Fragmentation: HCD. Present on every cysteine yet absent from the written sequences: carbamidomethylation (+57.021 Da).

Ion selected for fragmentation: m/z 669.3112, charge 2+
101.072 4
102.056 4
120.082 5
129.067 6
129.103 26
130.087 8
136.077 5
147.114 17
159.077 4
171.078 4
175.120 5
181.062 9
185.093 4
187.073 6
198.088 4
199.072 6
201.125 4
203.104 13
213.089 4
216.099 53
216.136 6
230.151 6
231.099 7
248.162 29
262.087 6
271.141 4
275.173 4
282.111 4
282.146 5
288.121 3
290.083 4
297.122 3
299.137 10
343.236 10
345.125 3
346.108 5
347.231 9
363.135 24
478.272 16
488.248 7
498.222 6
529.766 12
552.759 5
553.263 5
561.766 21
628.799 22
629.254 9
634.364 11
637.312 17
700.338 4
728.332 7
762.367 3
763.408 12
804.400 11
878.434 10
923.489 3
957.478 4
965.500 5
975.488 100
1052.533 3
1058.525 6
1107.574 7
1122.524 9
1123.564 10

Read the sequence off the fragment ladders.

Neutral mass 1336.608 Da (precursor m/z 669.3112, 2+).

Stepping through the y ions from the C-terminus, beginning from water plus a proton (19.018):
y1 147.114: +128.096 = K
y2 248.162: +101.048 = T
y3 347.231: +99.069 = V
y4 478.272: +131.041 = M
y(n) 634.364: +156.092 = perhaps R, or G + V (order unknown)
y(n) 763.408: +129.044 = E
y(n) 878.434: +115.026 = D
y(n) 975.488: +97.054 = P
y(n) 1122.524: +147.036 = M(+15.99)
Delta (MH+ - last y): 215.09 = perhaps N + T, or Q + S (order unknown)

b ions: N-terminus first, starting mass one proton (1.007):
b2 216.099: +215.092 = perhaps N + T, or Q + S (order unknown)
b3 363.135: +147.036 = M(+15.99)

Putting the steps together: <gap 215.092>M[Oxidation]PDE<gap 156.092>MVTK. This is not a full sequence.

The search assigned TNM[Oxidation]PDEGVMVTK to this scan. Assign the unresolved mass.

- TN: calculated 215.091, observed 215.092
- GV: calculated 156.090, observed 156.092
Peptide mass: 1336.600 Da (calculated).

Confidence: confident
Explained peaks:
102.056,E immonium
129.103,y1-H2O
130.087,y1-NH3
147.114,y1
159.077,int EG-CO
185.093,int PD-CO
187.073,int EG
198.088,b2-H2O
199.072,b2-NH3
201.125,int VT
213.089,int PD
216.099,b2
230.151,y2-H2O
248.162,y2
262.087,int NM[Oxidation]
299.137,b3-CH4SO
345.125,b3-H2O
346.108,b3-NH3
347.231,y3
363.135,b3
478.272,y4
488.248,y9²⁺
498.222,int PDEGV
529.766,y10-CH4SO²⁺
552.759,y10-H2O²⁺
553.263,y10-H2O²⁺ 13C
561.766,y10²⁺
634.364,y6
637.312,precursor-CH4SO²⁺
763.408,y7
878.434,y8
957.478,y9-H2O
975.488,y9
1058.525,y10-CH4SO
1122.524,y10